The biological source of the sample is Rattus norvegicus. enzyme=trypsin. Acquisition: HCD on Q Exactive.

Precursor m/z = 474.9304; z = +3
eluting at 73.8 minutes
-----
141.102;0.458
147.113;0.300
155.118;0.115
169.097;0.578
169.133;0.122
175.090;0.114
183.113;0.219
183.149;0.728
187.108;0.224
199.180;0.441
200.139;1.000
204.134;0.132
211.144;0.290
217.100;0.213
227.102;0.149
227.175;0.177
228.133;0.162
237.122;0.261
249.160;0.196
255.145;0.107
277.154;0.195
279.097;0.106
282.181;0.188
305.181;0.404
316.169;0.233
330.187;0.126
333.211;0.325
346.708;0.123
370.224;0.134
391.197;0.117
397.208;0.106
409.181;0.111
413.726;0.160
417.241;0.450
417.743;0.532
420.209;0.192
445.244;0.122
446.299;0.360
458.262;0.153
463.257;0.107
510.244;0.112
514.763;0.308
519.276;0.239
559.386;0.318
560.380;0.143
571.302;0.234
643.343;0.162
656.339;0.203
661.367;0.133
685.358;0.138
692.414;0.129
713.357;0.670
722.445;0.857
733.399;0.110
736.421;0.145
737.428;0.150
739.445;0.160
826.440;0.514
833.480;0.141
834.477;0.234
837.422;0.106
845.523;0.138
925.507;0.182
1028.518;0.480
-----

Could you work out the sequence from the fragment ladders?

Neutral mass 1421.769 Da (precursor m/z 474.9304, 3+).

y series, read from the C-terminus, starting from water plus a proton (19.018):
y1 147.113: +128.095 = K
y2 204.134: +57.021 = G
y3 305.181: +101.047 = T
y4 420.209: +115.028 = D
y5 519.276: +99.067 = V
y6 656.339: +137.063 = H
y7 713.357: +57.018 = G
y8 826.440: +113.083 = L/I
y9 925.507: +99.067 = V
y10 1028.518: +103.011 = C
Remainder from the last y ion to MH+: 394.26 = an unresolved gap

For the b series, read from the N-terminus and start from a proton (1.007):
b2 169.097: +168.090 = a gap that could be A + P
b3 282.181: +113.084 = L/I

The complement of y 1028.518 lies 113.08 from b 282.181: L/I

Result: <gap 168.090>LLCVLGHVDTGK, incomplete where a mass is shown. L stands for leucine or isoleucine, which have the same mass.

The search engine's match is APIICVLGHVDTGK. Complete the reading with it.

168.090 = AP (calculated 168.090)
Total: 1421.770 Da calculated, 1421.769 Da from the precursor.

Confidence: 0.99
Fragment ions: [(713.357, "y7"), (169.097, "b2"), (826.440, "y8"), (1028.518, "y10"), (141.102, "a2"), (305.181, "y3"), (514.763, "y10++"), (147.113, "y1"), (519.276, "y5"), (571.302, "y11++"), (316.169, "internal ICV"), (187.108, "y2-NH3"), (656.339, "y6"), (420.209, "y4"), (282.181, "b3"), (925.507, "y9"), (413.726, "y8++"), (204.134, "y2"), (692.414, "b7-H2O"), (330.187, "internal IIC"), (409.181, "internal GHVD"), (463.257, "y9++")]
Probable co-eluting peptide: NLYIISVK (2+), giving b2 228.133, y3 333.211, b3 391.197, y4 446.299, y6 722.445